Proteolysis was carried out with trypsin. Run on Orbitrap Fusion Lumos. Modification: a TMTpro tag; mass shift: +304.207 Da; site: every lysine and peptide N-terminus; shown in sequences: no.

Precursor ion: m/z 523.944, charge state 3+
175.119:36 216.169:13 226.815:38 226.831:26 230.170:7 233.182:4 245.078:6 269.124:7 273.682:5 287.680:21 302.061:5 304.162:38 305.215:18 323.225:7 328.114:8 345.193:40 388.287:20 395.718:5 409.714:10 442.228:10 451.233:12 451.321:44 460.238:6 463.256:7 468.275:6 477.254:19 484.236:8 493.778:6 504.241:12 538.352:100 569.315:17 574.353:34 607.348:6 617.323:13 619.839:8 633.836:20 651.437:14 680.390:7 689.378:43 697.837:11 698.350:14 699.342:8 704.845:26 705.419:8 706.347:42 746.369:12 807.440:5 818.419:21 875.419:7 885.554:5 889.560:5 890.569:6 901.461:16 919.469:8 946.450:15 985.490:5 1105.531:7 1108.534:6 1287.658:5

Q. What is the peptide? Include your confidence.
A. YRAEELAEER
Confidence in the match: 0.99

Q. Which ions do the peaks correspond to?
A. 175.119 [y(1)+], 304.162 [y(2)+], 504.241 [y(4)+], 617.323 [y(5)+], 746.369 [y(6)+], 946.450 [y(8)+], 468.275 [b(1)+], 477.254 [b(5)++], 569.315 [b(7)++], 633.836 [b(8)++], 607.348 [b(2)-NH3+], 305.215 [intact tag]

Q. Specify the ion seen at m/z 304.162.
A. Ion y(2)+ is the peak at m/z 304.162: the last 2 residues (ER), charge 1+.

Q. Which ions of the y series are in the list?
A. y1, y2, y4, y5, y6 and y8.

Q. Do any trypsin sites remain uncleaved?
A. 1 missed, following R2.